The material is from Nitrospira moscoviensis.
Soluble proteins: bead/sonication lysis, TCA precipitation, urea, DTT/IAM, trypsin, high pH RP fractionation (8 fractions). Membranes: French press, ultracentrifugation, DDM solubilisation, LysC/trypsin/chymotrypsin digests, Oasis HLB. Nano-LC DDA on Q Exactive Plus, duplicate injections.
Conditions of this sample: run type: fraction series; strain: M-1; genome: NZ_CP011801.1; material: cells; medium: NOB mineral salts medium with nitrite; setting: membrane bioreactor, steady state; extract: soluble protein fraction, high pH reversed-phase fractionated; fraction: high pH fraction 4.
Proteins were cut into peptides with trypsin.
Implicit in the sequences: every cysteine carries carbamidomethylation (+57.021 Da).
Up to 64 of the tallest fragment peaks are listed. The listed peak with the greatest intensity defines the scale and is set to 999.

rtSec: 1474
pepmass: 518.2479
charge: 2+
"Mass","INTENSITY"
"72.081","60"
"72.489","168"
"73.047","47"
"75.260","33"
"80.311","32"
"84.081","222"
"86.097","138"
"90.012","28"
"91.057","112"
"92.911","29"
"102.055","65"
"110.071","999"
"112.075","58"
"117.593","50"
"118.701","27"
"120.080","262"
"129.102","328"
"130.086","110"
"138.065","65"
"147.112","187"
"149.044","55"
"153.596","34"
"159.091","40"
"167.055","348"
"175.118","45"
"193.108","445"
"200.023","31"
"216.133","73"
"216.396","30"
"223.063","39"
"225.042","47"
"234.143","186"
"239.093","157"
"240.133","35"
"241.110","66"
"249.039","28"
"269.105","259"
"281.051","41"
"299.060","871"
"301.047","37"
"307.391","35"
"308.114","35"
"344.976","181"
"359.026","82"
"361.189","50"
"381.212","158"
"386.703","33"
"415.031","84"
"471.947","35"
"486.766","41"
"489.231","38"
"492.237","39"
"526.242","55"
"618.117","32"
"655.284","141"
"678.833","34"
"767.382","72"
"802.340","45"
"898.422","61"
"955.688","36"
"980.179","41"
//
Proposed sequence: HMGSLEFSK
Match probability: 0.99
Mods: none
Molecular formula: C45H70N12O14S
Precursor mass error: -4.1 ppm
Protein: Putative aminotransferase, PLP-dependent (yfdZ, A0A0K2GIQ6)
Position in protein: 337-345
Precursor neutral mass: 1034.481 Da
Order not shown by the fragments: G3-L5
Assignments:
mz,ion
110.071,H immonium
129.102,y1-H2O
120.080,F immonium
269.105,b2
84.081,K-NH3 immonium
147.112,y1
234.143,y2
381.212,y3
655.284,b6
86.097,L/I immonium
130.086,y1-NH3
216.133,y2-H2O
767.382,y7
241.110,a2
102.055,E immonium
898.422,y8
526.242,b5
492.237,y4-H2O
308.114,b3-H2O